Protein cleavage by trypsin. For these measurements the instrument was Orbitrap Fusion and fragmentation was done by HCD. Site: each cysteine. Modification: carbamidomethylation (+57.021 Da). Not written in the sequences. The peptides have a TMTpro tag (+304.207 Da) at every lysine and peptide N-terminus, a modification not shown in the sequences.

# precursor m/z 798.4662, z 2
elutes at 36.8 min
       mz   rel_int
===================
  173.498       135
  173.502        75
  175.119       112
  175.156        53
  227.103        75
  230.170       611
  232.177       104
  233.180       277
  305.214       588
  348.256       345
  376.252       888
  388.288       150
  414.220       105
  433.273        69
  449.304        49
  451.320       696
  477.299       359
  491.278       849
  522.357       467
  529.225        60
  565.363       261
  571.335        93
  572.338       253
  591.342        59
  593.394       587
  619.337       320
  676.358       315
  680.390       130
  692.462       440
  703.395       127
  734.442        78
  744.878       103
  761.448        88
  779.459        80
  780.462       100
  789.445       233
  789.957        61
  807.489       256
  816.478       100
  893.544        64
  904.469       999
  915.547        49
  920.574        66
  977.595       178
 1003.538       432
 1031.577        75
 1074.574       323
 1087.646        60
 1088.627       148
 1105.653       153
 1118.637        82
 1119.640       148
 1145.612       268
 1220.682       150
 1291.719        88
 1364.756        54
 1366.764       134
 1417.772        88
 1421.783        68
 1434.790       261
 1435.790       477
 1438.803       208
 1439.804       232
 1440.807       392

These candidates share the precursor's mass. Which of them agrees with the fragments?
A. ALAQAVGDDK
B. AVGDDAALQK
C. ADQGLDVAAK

Option: C; peptide: ADQGLDVAAK. Totals of matched b and y ions: 5 for A, 6 for B and 18 for C.

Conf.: almost certain, 99%
Peak assignments: b(6) at 904.469 | b(1) at 376.252 | b(2) at 491.278 | y(1) at 451.320 | intact tag at 305.214 | y(3) at 593.394 | y(2) at 522.357 | y(4) at 692.462 | b(7) at 1003.538 | a(1) at 348.256 | b(8) at 1074.574 | b(3) at 619.337 | b(4) at 676.358 | b(9) at 1145.612 | y(5) at 807.489 | b(5) at 789.445 | y(7) at 977.595 | y(8) at 1105.653 | y(9) at 1220.682 | y(8)-NH3 at 1088.627 | a(5) at 761.448 | y(6) at 920.574 | precursor-NH3²⁺ at 789.957 | y(8)-H2O at 1087.646 | a(3) at 591.342